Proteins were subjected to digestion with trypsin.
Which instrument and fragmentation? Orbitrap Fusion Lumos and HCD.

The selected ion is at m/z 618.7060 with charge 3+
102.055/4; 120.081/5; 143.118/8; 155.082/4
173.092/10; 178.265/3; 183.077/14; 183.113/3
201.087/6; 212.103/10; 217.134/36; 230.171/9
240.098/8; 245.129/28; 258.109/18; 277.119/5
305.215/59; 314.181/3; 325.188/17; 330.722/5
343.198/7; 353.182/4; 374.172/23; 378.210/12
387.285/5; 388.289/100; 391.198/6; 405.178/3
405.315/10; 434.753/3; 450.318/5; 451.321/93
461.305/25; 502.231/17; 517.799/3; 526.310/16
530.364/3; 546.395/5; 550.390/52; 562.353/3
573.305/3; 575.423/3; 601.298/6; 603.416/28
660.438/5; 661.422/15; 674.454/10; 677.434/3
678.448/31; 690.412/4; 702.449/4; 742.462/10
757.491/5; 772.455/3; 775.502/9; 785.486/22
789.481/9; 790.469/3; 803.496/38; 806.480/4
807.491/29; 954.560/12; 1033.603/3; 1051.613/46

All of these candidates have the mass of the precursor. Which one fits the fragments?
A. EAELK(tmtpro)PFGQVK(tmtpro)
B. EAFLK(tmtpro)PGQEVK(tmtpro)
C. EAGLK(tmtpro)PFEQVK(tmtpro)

Final answer: C, EAGLK(tmtpro)PFEQVK(tmtpro). For the b and y ions, the match counts are 4 for A, 4 for B and 11 for C.

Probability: 99%
Matched peaks:
| m/z | ion |
|---|---|
| 102.055 | a1 |
| 120.081 | immonium F |
| 173.092 | a2 |
| 183.077 | b2-H2O |
| 201.087 | b2 |
| 217.134 | internal PF-CO |
| 240.098 | b3-H2O |
| 245.129 | internal PF |
| 258.109 | b3 |
| 277.119 | internal FE |
| 305.215 | whole tag |
| 353.182 | b4-H2O |
| 374.172 | internal PFE |
| 405.178 | internal FEQ |
| 451.321 | y1 |
| 502.231 | internal PFEQ |
| 517.799 | y6-NH3++ |
| 526.310 | y6++ |
| 530.364 | internal K(tmtpro)P |
| 546.395 | internal LK(tmtpro) |
| 550.390 | y2 |
| 601.298 | internal PFEQV |
| 603.416 | internal GLK(tmtpro) |
| 660.438 | y3-H2O |
| 661.422 | y3-NH3 |
| 674.454 | internal AGLK(tmtpro) |
| 677.434 | internal K(tmtpro)PF |
| 678.448 | y3 |
| 742.462 | y7++ |
| 775.502 | a5 |
| 785.486 | b5-H2O |
| 789.481 | y4-H2O |
| 790.469 | y4-NH3 |
| 803.496 | b5 |
| 806.480 | internal K(tmtpro)PFE |
| 807.491 | y4 |
| 954.560 | y5 |
| 1033.603 | y6-H2O |
| 1051.613 | y6 |